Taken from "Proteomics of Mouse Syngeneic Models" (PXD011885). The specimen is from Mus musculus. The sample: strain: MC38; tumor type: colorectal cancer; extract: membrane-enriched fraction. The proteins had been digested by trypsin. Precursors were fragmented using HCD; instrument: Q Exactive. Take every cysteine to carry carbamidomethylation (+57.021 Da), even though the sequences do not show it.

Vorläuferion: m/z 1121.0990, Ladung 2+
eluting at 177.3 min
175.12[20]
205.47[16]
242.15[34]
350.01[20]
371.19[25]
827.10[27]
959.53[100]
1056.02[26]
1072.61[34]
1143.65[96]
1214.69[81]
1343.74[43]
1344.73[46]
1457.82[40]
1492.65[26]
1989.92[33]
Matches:
#1 LQELDGELEAALGLLDAIMAR | 90%
Precursor mass error: +5.0 ppm
Bond coverage: 8 of 20
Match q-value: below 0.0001
Source protein: Stalled ribosome sensor GCN1 (Gcn1, E9PVA8)
Location: 848-868
Matched peaks: 175.12 = y1 | 959.53 = y9 | 1072.61 = y10 | 1143.65 = y11 | 1214.69 = y12 | 1343.74 = y13 | 242.15 = b2 | 371.19 = b3 | 1056.02 = y20-NH3^2 | 1344.73 = y13 13C